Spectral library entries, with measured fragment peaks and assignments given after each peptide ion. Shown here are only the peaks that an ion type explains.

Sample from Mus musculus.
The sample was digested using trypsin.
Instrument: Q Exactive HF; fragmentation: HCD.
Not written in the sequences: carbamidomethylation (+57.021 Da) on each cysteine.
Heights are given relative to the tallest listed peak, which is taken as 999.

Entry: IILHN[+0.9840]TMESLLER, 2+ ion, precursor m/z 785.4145
m/z 158.091 intensité 63 <y1-NH3>
m/z 175.119 intensité 999 <y1>
m/z 199.180 intensité 538 <a2>
m/z 227.174 intensité 469 <b2>
m/z 366.175 intensité 136 <int. LHN[+0.9840]>
m/z 606.786 intensité 76 <y10-H2O 2+>
m/z 615.792 intensité 472 <y10 2+>
m/z 617.356 intensité 182 <y5>
m/z 672.332 intensité 201 <y11 2+>
m/z 746.397 intensité 135 <y6>
m/z 877.437 intensité 186 <y7>
m/z 978.487 intensité 494 <y8>
m/z 1075.490 intensité 77 <y9-H2O>
m/z 1093.516 intensité 751 <y9>
m/z 1230.585 intensité 317 <y10>
m/z 1343.647 intensité 236 <y11>
Est. probability: 0.99

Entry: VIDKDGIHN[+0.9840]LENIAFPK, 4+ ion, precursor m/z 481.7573
m/z 120.081 intensité 734 <F immonium>
m/z 129.102 intensité 421 <y1-H2O>
m/z 130.086 intensité 254 <y1-NH3>
m/z 147.113 intensité 356 <y1>
m/z 185.164 intensité 648 <a2>
m/z 201.123 intensité 153 <int. ID-CO>
m/z 213.159 intensité 150 <b2>
m/z 217.133 intensité 54 <int. FP-CO>
m/z 226.081 intensité 33 <int. EN-H2O>
m/z 226.154 intensité 148 <y2-H2O>
m/z 227.139 intensité 32 <y2-NH3>
m/z 229.117 intensité 41 <int. ID>
m/z 243.135 intensité 36 <int. LE>
m/z 244.093 intensité 31 <int. EN>
m/z 244.165 intensité 999 <y2>
m/z 245.129 intensité 38 <int. FP>
m/z 253.092 intensité 46 <int. HN[+0.9840]>
m/z 328.182 intensité 32 <b3>
m/z 391.234 intensité 210 <y3>
m/z 462.270 intensité 291 <y4>
m/z 497.248 intensité 132 <b9 2+>
m/z 553.796 intensité 58 <b10 2+>
m/z 571.302 intensité 31 <b5>
m/z 666.325 intensité 109 <b12-H2O 2+>
m/z 675.334 intensité 43 <b12 2+>
m/z 878.471 intensité 38 <b8>
Est. probability: 0.95

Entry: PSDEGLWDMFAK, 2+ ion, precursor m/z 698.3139
m/z 120.081 intensité 999 <F immonium>
m/z 129.102 intensité 850 <y1-H2O>
m/z 130.086 intensité 553 <y1-NH3>
m/z 147.112 intensité 675 <y1>
m/z 157.097 intensité 779 <a2>
m/z 159.091 intensité 288 <W immonium>
m/z 185.092 intensité 591 <b2>
m/z 187.070 intensité 67 <int. EG>
m/z 201.122 intensité 286 <y2-NH3>
m/z 203.066 intensité 84 <int. SD>
m/z 218.149 intensité 514 <y2>
m/z 245.075 intensité 97 <int. DE>
m/z 282.107 intensité 348 <b3-H2O>
m/z 300.118 intensité 638 <b3>
m/z 365.216 intensité 374 <y3>
m/z 394.142 intensité 100 <int. DMF>
m/z 401.163 intensité 92 <a4>
m/z 411.153 intensité 63 <b4-H2O>
m/z 429.158 intensité 222 <b4>
m/z 433.151 intensité 74 <int. WDM>
m/z 496.259 intensité 610 <y4>
m/z 611.281 intensité 249 <y5>
m/z 797.365 intensité 512 <y6>
m/z 900.365 intensité 280 <b8>
m/z 910.436 intensité 112 <y7>
m/z 967.477 intensité 428 <y8>
m/z 1096.503 intensité 115 <y9>
m/z 1211.526 intensité 125 <y10>
m/z 1298.566 intensité 533 <y11>
Est. probability: 0.99

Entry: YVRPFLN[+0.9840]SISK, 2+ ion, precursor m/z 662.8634
m/z 120.080 intensité 61 <F immonium>
m/z 129.102 intensité 699 <y1-H2O>
m/z 129.113 intensité 25 <R immonium>
m/z 130.086 intensité 328 <y1-NH3>
m/z 136.075 intensité 185 <Y immonium>
m/z 147.112 intensité 430 <y1>
m/z 173.129 intensité 83 <int. SI-CO>
m/z 201.123 intensité 66 <int. SI>
m/z 216.133 intensité 268 <y2-H2O>
m/z 234.144 intensité 999 <y2>
m/z 235.144 intensité 205 <a2>
m/z 245.126 intensité 25 <b2-H2O>
m/z 263.138 intensité 29 <b2>
m/z 347.227 intensité 115 <y3>
m/z 419.238 intensité 272 <b3>
m/z 434.259 intensité 211 <y4>
m/z 473.238 intensité 34 <int. PFLN[+0.9840]>
m/z 549.285 intensité 140 <y5>
m/z 653.863 intensité 23 <p-H2O 2+>
m/z 748.449 intensité 147 <a6>
m/z 776.441 intensité 214 <b6>
m/z 891.469 intensité 772 <b7>
m/z 950.512 intensité 61 <a8>
m/z 960.488 intensité 195 <b8-H2O>
m/z 978.501 intensité 605 <b8>
m/z 1063.587 intensité 312 <a9>
m/z 1091.581 intensité 203 <b9>
m/z 1150.622 intensité 82 <a10>
m/z 1160.603 intensité 40 <b10-H2O>
m/z 1178.610 intensité 118 <b10>
Est. probability: 0.99

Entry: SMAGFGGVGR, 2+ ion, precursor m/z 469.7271
m/z 120.081 intensité 778 <F immonium>
m/z 158.091 intensité 276 <y1-NH3>
m/z 175.119 intensité 892 <y1>
m/z 191.084 intensité 927 <a2>
m/z 215.113 intensité 103 <y2-NH3>
m/z 219.079 intensité 497 <b2>
m/z 388.229 intensité 52 <y4>
m/z 445.252 intensité 489 <y5>
m/z 649.340 intensité 693 <y7>
m/z 720.377 intensité 999 <y8>
Est. probability: 0.99